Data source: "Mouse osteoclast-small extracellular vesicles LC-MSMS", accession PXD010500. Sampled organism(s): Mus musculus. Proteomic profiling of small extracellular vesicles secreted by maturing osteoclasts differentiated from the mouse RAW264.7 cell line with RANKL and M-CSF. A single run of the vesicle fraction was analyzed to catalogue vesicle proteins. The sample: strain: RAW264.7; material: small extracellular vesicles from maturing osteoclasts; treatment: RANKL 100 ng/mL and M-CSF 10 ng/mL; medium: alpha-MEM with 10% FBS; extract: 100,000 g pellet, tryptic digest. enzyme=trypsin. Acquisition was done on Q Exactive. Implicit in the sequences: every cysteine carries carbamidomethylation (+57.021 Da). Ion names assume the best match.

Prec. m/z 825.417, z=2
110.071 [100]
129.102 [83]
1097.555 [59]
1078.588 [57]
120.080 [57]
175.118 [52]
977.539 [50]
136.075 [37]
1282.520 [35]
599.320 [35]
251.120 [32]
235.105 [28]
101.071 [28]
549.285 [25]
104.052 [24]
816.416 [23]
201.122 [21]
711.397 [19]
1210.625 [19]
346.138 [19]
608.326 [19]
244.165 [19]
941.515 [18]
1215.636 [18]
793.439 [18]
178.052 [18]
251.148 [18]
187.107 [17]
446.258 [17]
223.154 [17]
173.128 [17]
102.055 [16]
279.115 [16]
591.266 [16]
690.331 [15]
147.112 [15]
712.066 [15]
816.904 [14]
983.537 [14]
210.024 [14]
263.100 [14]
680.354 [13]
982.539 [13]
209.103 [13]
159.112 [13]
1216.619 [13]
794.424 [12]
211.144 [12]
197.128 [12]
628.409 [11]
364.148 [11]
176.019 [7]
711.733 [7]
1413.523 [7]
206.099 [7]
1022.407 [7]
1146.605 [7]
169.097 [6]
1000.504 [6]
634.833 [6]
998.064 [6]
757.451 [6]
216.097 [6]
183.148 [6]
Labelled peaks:
110.071 imm H
1078.588 y9
120.080 imm F
175.118 y1
977.539 y8
136.075 imm Y
599.320 y10-H2O++
235.105 a2
101.071 imm Q
816.416 p-H2O++
346.138 b3-H2O
608.326 y10++
1215.636 y10
102.055 imm E
816.904 p-NH3++
263.100 b2
209.103 int. AH
628.409 y5
364.148 b3
1022.407 b9
634.833 y11-H2O++
757.451 y6
Suggested sequence: DFTAHTGYEVLLQR - confident, 99%
PTMs: none
Molecular formula: C74H112N20O23
Monoisotopic mass: 1648.8209 Da
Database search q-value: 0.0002
Taxon: Mus musculus
Precursor neutral mass: 1648.819 Da